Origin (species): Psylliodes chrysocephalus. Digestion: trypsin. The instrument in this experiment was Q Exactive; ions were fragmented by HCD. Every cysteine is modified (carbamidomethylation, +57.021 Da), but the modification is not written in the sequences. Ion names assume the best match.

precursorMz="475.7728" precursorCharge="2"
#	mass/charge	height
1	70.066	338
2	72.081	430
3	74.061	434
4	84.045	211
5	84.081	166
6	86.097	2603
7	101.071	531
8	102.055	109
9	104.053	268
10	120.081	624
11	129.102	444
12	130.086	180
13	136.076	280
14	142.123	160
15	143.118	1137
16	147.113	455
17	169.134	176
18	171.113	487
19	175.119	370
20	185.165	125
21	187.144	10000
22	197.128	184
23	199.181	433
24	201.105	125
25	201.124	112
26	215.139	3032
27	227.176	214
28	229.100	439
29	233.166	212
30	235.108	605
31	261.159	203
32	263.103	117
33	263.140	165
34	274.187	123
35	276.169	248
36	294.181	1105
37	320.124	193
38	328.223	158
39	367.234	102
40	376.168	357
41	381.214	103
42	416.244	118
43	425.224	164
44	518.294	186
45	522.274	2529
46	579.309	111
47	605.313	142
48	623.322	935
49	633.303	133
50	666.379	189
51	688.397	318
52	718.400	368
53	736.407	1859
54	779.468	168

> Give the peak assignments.
70.066 immonium P | 74.061 a1 | 84.081 immonium K-17 | 86.097 immonium L/I | 104.053 immonium M | 120.081 immonium F | 129.102 y1-18 | 130.086 y1-17 | 147.113 y1 | 187.144 a2 | 197.128 b2-18 | 199.181 LL-28 internal | 201.105 PM-28 internal | 215.139 b2 | 227.176 LL internal | 229.100 PM internal | 276.169 y2-18 | 294.181 y2 | 328.223 b3 | 376.168 PMF internal | 416.244 y7-18^2+ | 425.224 y3 | 522.274 y4 | 605.313 y5-18 | 623.322 y5 | 718.400 y6-18 | 736.407 y6

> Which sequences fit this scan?
TLLTPMFK 99%

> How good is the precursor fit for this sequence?
The computed m/z is 475.7726; the error is therefore +0.4 ppm.

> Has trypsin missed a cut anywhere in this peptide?
Missed sites: 0.

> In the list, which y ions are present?
y1, y2, y3, y4, y5 and y6.

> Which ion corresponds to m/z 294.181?
Identity of m/z 294.181: y2 - the last 2 residues (FK), charge 1+.